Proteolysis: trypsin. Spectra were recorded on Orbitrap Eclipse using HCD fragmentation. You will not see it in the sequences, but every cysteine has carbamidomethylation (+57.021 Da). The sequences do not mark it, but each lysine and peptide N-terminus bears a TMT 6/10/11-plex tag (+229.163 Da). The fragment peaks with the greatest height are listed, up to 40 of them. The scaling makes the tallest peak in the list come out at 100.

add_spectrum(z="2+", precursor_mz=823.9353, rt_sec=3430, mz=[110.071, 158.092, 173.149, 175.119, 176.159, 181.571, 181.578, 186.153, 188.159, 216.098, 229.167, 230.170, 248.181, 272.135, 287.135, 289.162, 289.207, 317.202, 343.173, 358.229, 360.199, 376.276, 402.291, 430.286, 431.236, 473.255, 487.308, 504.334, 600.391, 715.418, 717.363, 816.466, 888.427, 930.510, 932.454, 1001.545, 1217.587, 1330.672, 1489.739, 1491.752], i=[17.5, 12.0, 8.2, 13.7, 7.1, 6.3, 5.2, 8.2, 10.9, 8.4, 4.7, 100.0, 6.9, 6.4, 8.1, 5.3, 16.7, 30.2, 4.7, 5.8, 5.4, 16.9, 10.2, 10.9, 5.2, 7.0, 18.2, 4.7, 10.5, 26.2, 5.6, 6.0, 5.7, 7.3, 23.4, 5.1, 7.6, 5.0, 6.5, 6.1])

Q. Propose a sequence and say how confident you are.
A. SLGLDTNASQAAGGR
Match probability: 99%
Competing matches: n/a

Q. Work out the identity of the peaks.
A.
158.09,y1-NH3
175.12,y1
216.10,TN internal
230.17,whole tag
272.14,y3-NH3
287.14,TNA internal
289.16,y3
289.21,a1
317.20,b1
343.17,y4-NH3
360.20,y4
402.29,a2
430.29,b2
431.24,y5
487.31,b3
600.39,b4
715.42,b5
717.36,y8
816.47,b6
930.51,b7
932.45,y10
1001.55,b8
1217.59,y13
1330.67,y14